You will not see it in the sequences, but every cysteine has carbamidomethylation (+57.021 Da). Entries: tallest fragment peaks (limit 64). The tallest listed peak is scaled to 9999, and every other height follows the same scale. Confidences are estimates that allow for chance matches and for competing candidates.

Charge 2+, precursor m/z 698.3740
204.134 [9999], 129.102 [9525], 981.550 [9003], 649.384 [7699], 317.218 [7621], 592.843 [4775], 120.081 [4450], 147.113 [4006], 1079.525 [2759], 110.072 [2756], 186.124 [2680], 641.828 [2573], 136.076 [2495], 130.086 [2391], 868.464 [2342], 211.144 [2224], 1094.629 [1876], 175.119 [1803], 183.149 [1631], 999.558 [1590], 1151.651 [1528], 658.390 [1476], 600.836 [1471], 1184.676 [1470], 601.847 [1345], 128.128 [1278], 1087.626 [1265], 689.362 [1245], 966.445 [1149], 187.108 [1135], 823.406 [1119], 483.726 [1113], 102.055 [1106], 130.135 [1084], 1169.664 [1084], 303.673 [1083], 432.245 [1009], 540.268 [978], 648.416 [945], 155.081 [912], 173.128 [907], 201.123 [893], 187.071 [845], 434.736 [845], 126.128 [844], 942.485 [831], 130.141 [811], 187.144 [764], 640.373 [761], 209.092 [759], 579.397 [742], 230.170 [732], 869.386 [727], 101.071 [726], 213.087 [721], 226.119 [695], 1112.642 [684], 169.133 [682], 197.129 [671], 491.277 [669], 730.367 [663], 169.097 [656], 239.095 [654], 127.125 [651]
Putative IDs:
  IPLVRS[Phospho]FADIGK (90%)
  IPIVRS[Phospho]FADIGK (5%)
Leucine and isoleucine cannot be told apart here.
Molecular formula: C61H103N16O19P
Precursor error: +0.8 ppm
Backbone bonds with an ion: 7 of 11
Assignments, assuming the first: y2 (204.134), y1-H2O (129.102), b9-H3PO4 (981.550), precursor-H3PO4++ (649.384), y3 (317.218), y11-H3PO4++ (592.843), imm(F) (120.081), y1 (147.113), b9 (1079.525), y2-H2O (186.124), y11++ (641.828), y1-NH3 (130.086), b2 (211.144), b10-H3PO4 (1094.629), a2 (183.149), b11-H3PO4 (1151.651), y11-H3PO4 (1184.676), y10-H3PO4 (1087.626), precursor-H2O++ (689.362), y2-NH3 (187.108), y4 (432.245), b9++ (540.268), b6-H3PO4 (648.416), internal-AD (187.071), b5 (579.397), b9-H3PO4++ (491.277)

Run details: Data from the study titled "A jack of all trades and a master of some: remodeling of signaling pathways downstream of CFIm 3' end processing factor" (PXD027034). Taxonomy: Homo sapiens. Experimental condition: material: cultured cells (cell line). The measurements were made on Q Exactive HF.